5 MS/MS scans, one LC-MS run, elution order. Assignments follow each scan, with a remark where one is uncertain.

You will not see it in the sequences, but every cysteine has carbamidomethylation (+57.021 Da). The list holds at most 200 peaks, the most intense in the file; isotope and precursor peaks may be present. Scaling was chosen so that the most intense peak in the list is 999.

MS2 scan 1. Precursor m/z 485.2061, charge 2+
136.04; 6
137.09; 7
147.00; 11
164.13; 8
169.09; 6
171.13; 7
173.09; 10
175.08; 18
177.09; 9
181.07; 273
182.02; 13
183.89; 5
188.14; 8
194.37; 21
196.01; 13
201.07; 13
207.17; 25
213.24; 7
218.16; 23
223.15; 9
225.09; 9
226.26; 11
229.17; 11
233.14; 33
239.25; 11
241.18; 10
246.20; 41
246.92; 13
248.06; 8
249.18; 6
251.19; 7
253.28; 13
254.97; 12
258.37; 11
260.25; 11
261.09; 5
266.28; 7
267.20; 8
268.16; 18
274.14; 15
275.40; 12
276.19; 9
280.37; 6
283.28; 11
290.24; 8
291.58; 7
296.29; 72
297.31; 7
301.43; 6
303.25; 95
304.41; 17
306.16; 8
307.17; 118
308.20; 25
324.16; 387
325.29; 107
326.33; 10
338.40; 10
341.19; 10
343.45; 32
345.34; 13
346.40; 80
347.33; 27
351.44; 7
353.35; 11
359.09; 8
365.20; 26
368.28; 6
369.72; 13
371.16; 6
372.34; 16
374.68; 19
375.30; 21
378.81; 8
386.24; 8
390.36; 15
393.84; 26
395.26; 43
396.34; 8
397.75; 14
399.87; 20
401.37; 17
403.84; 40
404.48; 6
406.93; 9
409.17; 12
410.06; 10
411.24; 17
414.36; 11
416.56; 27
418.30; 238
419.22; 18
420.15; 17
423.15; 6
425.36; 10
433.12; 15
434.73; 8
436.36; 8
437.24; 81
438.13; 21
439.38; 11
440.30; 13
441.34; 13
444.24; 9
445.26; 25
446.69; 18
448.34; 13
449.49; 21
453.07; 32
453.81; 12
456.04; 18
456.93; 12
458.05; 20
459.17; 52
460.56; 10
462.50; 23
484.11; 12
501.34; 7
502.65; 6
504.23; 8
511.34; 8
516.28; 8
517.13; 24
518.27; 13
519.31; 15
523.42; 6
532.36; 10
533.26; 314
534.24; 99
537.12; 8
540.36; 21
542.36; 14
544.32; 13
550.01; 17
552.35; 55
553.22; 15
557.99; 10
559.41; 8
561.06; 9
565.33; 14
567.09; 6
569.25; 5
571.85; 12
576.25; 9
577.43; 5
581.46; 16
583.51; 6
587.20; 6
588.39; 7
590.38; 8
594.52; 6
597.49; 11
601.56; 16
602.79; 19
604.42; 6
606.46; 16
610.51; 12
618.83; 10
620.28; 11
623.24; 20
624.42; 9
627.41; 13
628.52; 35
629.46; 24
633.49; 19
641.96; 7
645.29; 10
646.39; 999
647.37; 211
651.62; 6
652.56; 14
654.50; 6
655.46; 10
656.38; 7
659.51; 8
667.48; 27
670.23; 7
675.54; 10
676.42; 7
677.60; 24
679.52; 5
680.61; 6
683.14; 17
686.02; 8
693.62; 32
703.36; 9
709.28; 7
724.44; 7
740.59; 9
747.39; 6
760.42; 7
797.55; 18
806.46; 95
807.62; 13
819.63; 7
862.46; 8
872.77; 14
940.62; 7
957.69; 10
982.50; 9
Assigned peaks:
246.20,y2 +AR
303.25,y3 +G
418.30,y4 +N[Deamidated]
533.26,y5 +D
646.39,y6 +L
806.46,y7 +C
403.84,y7++
324.16,b2 +YC
437.24,b3 +L
552.35,b4 +D
307.17,b2-NH3
296.29,a2
419.22,y4 13C
438.13,b3 13C
553.22,b4 13C
647.37,y6 13C
807.62,y7 13C
Peptide call: YCLDN[Deamidated]GAR (99%)
Molecular formula: C39H60N12O15S
Intensity explained: 50%

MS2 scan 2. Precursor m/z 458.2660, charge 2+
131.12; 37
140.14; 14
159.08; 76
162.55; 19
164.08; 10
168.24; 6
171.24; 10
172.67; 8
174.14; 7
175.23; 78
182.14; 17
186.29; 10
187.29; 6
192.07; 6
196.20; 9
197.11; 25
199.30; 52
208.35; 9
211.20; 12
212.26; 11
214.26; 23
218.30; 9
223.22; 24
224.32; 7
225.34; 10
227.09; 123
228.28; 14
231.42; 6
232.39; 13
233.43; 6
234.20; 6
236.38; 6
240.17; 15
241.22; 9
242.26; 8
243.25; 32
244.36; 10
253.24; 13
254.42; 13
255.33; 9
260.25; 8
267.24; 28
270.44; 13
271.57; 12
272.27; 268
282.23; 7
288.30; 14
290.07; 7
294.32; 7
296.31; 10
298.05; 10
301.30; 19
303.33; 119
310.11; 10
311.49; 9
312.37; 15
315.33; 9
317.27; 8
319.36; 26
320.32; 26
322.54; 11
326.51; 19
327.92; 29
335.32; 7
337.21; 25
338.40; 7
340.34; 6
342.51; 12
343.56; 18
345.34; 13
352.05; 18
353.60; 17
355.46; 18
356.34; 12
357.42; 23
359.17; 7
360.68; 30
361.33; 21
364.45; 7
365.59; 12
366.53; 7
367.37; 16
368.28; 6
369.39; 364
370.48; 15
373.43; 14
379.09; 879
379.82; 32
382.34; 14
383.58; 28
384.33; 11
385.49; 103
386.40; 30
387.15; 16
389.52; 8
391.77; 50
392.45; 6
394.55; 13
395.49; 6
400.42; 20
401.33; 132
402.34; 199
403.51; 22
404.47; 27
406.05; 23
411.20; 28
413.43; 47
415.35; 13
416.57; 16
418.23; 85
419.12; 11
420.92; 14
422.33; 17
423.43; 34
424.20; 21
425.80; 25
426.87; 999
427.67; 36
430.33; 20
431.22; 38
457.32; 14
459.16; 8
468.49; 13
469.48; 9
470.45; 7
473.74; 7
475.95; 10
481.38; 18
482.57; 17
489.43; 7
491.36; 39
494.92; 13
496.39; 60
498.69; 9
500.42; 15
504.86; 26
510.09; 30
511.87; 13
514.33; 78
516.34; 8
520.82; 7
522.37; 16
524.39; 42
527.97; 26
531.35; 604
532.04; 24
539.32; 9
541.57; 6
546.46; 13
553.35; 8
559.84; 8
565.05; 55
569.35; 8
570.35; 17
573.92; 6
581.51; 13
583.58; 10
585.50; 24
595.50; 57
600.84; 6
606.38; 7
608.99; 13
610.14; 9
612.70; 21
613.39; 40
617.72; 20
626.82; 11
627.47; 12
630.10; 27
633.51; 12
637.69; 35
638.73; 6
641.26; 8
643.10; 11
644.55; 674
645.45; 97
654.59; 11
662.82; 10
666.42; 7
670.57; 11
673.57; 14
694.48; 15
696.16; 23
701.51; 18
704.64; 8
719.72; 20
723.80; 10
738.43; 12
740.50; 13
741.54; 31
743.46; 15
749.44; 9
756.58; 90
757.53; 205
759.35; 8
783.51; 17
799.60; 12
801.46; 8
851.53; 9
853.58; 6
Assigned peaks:
175.23,y1 +R
303.33,y2 +Q
402.34,y3 +V
531.35,y4 +E
644.55,y5 +L
757.53,y6 +I
379.09,y6++
159.08,b2 +SA
272.27,b3 +I
613.39,b6 +LEV
741.54,b7 +Q
496.39,b5-H2O
595.50,b6-H2O
131.12,a2
403.51,y3 13C
645.45,y5 13C
Peptide call: SAILEVQR (99%)
Molecular formula: C39H70N12O13
Intensity explained: 43%
Termini: one end was not made by the enzyme

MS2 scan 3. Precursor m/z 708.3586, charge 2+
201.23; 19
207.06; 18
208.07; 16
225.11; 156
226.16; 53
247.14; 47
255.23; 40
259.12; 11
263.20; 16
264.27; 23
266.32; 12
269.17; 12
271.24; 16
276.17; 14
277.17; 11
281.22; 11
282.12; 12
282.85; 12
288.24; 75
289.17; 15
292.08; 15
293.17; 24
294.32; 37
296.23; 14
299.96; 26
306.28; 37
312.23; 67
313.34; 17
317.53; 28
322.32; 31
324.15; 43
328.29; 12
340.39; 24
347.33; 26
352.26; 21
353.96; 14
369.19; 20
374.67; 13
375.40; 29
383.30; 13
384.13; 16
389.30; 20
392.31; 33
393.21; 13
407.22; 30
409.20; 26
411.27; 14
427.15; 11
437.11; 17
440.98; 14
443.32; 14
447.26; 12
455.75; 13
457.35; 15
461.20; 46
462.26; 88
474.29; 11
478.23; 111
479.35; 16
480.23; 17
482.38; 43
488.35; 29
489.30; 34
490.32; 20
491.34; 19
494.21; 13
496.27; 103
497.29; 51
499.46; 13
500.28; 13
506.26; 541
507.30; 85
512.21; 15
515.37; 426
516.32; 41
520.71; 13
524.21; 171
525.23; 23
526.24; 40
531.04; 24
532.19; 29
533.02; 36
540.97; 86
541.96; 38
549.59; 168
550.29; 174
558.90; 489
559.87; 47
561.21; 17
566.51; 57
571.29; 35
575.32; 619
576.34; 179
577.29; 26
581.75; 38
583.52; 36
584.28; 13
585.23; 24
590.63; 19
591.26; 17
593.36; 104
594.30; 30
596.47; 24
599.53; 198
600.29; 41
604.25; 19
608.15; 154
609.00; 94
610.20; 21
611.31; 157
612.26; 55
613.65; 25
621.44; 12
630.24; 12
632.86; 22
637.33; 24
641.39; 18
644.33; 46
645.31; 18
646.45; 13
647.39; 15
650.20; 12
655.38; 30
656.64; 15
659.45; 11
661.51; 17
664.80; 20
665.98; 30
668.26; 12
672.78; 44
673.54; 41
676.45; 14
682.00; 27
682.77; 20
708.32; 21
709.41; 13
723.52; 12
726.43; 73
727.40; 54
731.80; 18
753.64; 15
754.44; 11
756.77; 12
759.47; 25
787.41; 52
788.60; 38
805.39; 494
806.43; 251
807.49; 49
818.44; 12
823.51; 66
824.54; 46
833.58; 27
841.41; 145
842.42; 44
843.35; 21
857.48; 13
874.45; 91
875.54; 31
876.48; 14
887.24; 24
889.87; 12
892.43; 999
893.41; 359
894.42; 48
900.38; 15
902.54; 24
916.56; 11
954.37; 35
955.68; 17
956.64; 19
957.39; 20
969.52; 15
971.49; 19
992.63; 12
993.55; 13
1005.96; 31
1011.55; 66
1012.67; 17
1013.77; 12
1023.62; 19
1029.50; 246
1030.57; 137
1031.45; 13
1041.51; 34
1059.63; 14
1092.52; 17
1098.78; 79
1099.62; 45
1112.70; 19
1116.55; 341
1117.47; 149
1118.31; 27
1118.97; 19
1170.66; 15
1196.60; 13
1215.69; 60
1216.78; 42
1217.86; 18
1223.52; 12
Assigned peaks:
288.24,y2 +LR
462.26,y4 +SS
575.32,y5 +L
805.39,y7 +N[Deamidated]D
892.43,y8 +S
1029.50,y9 +H
515.37,y9++
1116.55,y10 +S
558.90,y10++
1215.69,y11 +V
608.15,y11++
524.21,b5
611.31,b6 +S
726.43,b7 +N[Deamidated]
841.41,b8 +D
954.37,b9 +L
1041.51,b10 +S
787.41,y7-H2O
874.45,y8-H2O
1011.55,y9-H2O
599.53,y11-H2O++
369.19,b4-H2O
506.26,b5-H2O
593.36,b6-H2O
496.27,a5
507.30,b5-H2O 13C
525.23,b5 13C
576.34,y5 13C
594.30,b6-H2O 13C
612.26,b6 13C
806.43,y7 13C
842.42,b8 13C
875.54,y8-H2O 13C
893.41,y8 13C
1012.67,y9-H2O 13C
1030.57,y9 13C
1117.47,y10 13C
1216.78,y11 13C
Peptide call: SLVSHSN[Deamidated]DLSSLR (98%)
Molecular formula: C58H98N18O23
Intensity explained: 62%

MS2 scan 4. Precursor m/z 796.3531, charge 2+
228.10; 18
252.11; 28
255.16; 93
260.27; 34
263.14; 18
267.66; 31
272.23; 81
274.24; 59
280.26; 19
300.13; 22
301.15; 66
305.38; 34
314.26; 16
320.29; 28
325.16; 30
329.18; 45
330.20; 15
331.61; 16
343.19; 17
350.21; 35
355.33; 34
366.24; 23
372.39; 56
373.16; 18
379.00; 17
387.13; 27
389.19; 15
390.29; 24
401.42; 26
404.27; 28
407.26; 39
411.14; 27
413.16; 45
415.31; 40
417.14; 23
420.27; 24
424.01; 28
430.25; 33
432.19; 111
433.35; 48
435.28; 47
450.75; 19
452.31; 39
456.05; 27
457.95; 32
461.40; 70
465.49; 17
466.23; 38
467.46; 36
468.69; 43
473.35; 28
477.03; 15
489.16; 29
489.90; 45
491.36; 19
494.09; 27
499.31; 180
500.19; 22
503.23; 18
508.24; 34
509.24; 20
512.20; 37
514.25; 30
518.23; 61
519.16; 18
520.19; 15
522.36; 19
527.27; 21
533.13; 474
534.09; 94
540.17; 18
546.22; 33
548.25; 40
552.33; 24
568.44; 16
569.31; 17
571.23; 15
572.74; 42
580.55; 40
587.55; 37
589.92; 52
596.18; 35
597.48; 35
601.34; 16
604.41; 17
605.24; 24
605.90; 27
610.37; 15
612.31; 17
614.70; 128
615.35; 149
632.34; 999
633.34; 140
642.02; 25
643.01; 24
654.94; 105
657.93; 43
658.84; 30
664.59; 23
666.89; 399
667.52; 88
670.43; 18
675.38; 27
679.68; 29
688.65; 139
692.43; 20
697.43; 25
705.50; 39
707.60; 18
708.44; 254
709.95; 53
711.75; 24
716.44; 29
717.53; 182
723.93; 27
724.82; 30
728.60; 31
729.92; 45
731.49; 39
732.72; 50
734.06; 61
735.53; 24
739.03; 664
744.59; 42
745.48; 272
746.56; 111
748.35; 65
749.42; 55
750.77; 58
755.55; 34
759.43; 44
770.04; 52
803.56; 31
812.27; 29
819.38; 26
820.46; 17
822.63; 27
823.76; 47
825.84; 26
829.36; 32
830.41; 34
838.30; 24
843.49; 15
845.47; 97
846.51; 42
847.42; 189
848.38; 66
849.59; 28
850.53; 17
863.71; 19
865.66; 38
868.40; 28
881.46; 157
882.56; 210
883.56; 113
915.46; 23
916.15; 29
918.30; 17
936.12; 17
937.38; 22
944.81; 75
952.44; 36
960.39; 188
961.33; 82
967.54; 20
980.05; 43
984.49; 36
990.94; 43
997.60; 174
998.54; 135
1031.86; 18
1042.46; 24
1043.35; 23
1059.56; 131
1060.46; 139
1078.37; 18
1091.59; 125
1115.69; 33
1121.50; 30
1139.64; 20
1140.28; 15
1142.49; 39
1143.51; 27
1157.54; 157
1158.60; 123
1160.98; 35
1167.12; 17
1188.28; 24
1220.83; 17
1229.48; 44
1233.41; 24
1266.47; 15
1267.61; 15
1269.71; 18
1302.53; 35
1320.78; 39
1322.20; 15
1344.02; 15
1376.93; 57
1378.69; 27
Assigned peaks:
272.23,y2 +PR
432.19,y3 +C
533.13,y4 +T
632.34,y5 +V
745.48,y6 +I
882.56,y7 +H
997.60,y8 +D
499.31,y8++
1157.54,y9 +C
688.65,y11++ +FA
739.03,y12++ +T
435.28,b4
847.42,b7 +CDH
960.39,b8 +I
1059.56,b9 +V
255.16,y2-NH3
417.14,b4-H2O
829.36,b7-H2O
1042.46,b9-NH3
1142.49,b10-H2O
1302.53,b11-H2O
407.26,a4
534.09,y4 13C
633.34,y5 13C
746.56,y6 13C
848.38,b7 13C
883.56,y7 13C
961.33,b8 13C
998.54,y8 13C
1158.60,y9 13C
Peptide call: N[Deamidated]TFACDHIVTCPR (95%)
Molecular formula: C66H102N20O22S2
Intensity explained: 44%

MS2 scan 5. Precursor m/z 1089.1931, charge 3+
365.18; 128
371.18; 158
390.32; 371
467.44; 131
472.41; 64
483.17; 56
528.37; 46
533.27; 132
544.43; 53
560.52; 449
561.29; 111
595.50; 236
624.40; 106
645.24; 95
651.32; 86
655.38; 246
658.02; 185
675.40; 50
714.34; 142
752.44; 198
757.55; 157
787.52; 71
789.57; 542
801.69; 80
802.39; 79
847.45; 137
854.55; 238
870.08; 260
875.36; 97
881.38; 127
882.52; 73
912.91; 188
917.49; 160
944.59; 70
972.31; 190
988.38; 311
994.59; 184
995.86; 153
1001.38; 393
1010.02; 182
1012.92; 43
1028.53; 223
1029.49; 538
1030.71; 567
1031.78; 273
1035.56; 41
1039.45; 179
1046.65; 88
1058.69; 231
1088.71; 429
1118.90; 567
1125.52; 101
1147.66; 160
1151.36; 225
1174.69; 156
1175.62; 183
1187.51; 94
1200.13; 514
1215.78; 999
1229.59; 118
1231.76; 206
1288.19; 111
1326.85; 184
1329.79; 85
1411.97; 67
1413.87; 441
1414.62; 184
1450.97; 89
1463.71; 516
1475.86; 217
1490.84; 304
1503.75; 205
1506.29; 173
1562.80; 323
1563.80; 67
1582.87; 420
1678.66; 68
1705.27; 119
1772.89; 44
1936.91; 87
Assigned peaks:
390.32,y3 +SQR
560.52,y5 +LG
675.40,y6 +D
1029.49,y9 +LQI
1215.78,y10 +W
1046.65,y19++
528.37,b5
917.49,b8 +KFN
988.38,b9 +A
1174.69,b10 +W
1475.86,b13 +TAQ[Deamidated]
1562.80,b14 +S
1118.90,b20++
1326.85,y11-H2O
1772.89,y16-H2O
1329.79,b12-NH3
1563.80,b14 13C
Peptide call: LDNQGKFNAWTAQ[Deamidated]SNSASEWLQIDLGSQR (55%) or LDNQGKFNAWTAQSN[Deamidated]SASEWLQIDLGSQR (15%) or LDNQGKFNAWTAQSNSASEWLQIDLGSQR via the M+1 peak (10%)

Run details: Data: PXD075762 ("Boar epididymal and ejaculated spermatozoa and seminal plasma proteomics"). Sample: Sus scrofa domesticus. SDS protein extraction, SDS-PAGE (4-20%) cut into 20 bands, in-gel digestion, C18 zip-tip cleanup; nanoLC (PepMap C18 50 cm, 90 min gradient) on LTQ Orbitrap Velos, positive DDA top-20 CID. Sample conditions: strain: Pietrain; material: epididymal spermatozoa; health: mature fertile; fraction: gel band 16; extract: SDS extraction, SDS-PAGE in-gel tryptic digest. enzyme=trypsin. The mass spectrometer used was LTQ Orbitrap Velos, with CID as the fragmentation method. Fragments were measured at unit resolution, so match them within 0.5 m/z.